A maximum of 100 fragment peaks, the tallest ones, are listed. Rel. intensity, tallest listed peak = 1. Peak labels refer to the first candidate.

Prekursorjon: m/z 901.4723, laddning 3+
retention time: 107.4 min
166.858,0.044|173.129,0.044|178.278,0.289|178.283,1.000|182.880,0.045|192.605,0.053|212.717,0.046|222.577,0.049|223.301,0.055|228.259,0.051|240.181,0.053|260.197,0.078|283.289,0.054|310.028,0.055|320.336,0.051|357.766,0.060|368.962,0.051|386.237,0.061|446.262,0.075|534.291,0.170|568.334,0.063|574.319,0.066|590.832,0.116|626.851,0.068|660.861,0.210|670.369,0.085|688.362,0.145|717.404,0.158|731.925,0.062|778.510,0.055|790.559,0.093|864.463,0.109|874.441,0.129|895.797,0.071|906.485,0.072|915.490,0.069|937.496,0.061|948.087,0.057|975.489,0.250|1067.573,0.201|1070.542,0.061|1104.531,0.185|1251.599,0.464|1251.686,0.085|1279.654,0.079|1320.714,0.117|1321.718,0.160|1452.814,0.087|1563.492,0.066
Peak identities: 260.197: y2, 446.262: y4, 574.319: y5, 688.362: y6, 874.441: y7, 975.489: y8, 1104.531: y9, 1251.599: y10, 1067.573: b9, 534.291: b9 2+, 590.832: b10 2+, 1251.686: b11, 864.463: b15 2+, 1320.714: b12-H2O, 660.861: b12-H2O 2+, 717.404: b13-H2O 2+, 895.797: precursor-NH3 3+, 1321.718: b12-H2O isotope
Leading candidate: ETLRLPLDEIASIFETWNQGELK, 0.99
Intensity explained: 48%; Cleavages seen: 11 of 22; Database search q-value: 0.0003; From protein: 6-phosphogluconate dehydrogenase, NAD(+)-dependent, decarboxylating (gntZ, P12013); Stretches of unproven order: E1-E9, S12-I13, G20-E21, L22-K23

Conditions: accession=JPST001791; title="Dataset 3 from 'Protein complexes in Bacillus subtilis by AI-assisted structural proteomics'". Sample source (organism): Bacillus subtilis subsp. subtilis str. 168. Conditions of this sample: strain: 168; material: cells, soluble proteome; treatment: in-cell crosslinking with DSSO; extract: crosslinked peptides enriched by cation exchange and size exclusion chromatography. The sample was digested using trypsin. Instrument of acquisition: Orbitrap Fusion Lumos.